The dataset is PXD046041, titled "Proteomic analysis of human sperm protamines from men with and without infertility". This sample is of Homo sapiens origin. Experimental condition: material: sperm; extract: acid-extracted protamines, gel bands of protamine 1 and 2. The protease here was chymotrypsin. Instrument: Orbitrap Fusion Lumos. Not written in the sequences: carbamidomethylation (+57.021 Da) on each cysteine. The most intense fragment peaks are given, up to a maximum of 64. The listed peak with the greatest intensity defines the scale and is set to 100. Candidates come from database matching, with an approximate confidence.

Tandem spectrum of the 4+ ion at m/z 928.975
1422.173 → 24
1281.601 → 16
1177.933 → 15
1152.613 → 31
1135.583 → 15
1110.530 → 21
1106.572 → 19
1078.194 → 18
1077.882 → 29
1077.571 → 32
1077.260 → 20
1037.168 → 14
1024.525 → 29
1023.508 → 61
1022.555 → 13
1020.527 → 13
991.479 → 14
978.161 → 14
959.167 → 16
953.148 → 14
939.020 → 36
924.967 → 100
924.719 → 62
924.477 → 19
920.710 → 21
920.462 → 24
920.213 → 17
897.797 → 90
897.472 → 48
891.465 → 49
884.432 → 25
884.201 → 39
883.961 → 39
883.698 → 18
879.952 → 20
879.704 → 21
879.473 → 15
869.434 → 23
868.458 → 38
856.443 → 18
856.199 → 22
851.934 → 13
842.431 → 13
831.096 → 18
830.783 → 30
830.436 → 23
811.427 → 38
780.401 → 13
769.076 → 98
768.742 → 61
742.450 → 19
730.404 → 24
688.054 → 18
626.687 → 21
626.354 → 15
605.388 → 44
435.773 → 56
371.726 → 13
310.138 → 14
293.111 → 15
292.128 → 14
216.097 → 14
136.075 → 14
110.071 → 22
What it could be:
#1 RVVIHHKGGKAHRGTQNPSQDQGNSPSGKGISSQY	90%
Mods: none
Theoretical neutral mass: 3711.8690 Da
Share of listed intensity explained: 56%
Bond coverage: 13 of 34
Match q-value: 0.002
Protein match: Semenogelin-1 (SEMG1, P04279)
Residues: 125-159
Taxon: Homo sapiens
Order not fixed by the main ion series: R1-H5, G8-N17, P18-Q20, P26-K29, G30-S33
Peak assignments: imm. H 110.071 | imm. Y 136.075 | internal SQ 216.097 | y(2)-H2O 292.128 | y(2)-NH3 293.111 | y(2) 310.138 | b(6)++ 371.726 | b(7)++ 435.773 | b(5) 605.388 | b(17)+++ 626.354 | b(17)+++ isotope 626.687 | b(20)+++ 730.404 | b(6) 742.450 | b(21)+++ 768.742 | b(21)+++ isotope 769.076 | b(22)+++ 811.427 | b(23)+++ 830.436 | b(24)+++ 868.458 | b(25)+++ 897.472 | p-H2O++++ 924.477 | p-NH3++++ 924.719 | p-NH3++++ isotope 924.967 | b(17)++ 939.020 | b(29)+++ 1020.527 | b(19)-NH3++ 1022.555 | y(10) 1023.508 | y(11) 1110.530 | b(21)++ 1152.613 | b(34)+++ 1177.933 | y(13) 1281.601 | y(28)++ 1422.173